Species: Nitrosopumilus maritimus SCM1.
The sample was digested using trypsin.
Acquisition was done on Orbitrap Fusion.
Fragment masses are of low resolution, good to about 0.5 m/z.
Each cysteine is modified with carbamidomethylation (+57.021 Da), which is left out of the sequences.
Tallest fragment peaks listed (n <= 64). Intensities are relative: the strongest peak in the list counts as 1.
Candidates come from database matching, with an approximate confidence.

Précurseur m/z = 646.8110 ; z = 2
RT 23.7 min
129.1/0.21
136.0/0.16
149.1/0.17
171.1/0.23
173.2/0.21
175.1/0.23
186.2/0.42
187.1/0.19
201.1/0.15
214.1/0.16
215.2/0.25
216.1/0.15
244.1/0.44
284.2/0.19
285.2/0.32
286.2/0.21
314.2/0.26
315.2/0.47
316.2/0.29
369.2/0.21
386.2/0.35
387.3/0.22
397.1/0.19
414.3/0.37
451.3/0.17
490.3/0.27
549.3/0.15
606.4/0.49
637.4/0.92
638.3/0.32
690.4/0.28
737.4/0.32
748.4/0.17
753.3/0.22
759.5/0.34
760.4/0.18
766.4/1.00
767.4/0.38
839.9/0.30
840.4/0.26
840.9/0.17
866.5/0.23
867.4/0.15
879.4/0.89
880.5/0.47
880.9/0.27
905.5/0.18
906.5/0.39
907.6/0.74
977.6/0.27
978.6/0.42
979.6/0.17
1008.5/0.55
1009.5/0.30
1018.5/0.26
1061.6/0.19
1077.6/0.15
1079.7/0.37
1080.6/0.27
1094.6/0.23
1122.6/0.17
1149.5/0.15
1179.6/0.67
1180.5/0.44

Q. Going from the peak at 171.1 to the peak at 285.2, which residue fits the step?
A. For a gap of 114.1, the match is asparagine (N), with residue mass 114.0.

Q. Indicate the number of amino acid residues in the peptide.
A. 11 residues.

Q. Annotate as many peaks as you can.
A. 175.1: y1, 451.3: y3, 637.4: y5, 766.4: y6, 879.4: y7, 1008.5: y8, 1122.6: y9, 1179.6: y10, 171.1: b2, 285.2: b3, 414.3: b4, 748.4: y6-H2O, 386.2: a4, 767.4: y6 isotope, 880.5: y7 isotope, 1009.5: y8 isotope, 1180.5: y10 isotope

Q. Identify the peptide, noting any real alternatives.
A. IGNELEGEFER [99%]

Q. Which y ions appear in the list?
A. y1, y3, y5, y6, y7, y8, y9 and y10.

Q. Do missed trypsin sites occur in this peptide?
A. No, none.